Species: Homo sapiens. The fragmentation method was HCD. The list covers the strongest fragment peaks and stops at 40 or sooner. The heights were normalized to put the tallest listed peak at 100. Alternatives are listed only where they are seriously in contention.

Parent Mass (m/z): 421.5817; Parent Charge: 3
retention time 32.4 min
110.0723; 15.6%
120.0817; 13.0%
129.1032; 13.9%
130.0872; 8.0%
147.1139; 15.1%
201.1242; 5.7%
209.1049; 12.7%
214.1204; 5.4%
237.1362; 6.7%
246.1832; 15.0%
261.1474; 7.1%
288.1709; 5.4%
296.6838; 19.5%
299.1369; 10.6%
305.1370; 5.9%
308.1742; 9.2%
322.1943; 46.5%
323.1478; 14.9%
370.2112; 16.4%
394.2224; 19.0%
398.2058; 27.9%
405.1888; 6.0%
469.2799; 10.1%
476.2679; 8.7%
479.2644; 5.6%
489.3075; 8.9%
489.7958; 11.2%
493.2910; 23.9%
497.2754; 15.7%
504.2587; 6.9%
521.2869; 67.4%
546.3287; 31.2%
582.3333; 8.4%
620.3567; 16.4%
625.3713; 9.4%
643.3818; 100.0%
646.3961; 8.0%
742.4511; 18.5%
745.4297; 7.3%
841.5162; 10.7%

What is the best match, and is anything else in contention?
VNAHVVPGSGVVK [almost certain, 99%]

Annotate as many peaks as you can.
643.3818: y7, 521.2869: b5, 322.1943: y7++, 546.3287: y6, 398.2058: internal PGSGV, 493.2910: a5, 742.4511: y8, 620.3567: b6, 497.2754: internal PGSGVV, 110.0723: Imm-H, 147.1139: y1, 246.1832: y2, 323.1478: internal NAH, 129.1032: y1-H2O, 209.1049: internal AH, 489.7958: y10++, 841.5162: y9, 299.1369: internal PGSG, 625.3713: y7-H2O, 308.1742: internal AHV, 489.3075: y5, 582.3333: y12++, 130.0872: y1-NH3, 261.1474: b5++, 504.2587: b5-NH3, 237.1362: internal HV, 405.1888: b4-NH3, 214.1204: b2

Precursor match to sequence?
Expected m/z 421.5787; deviation +7.1 ppm.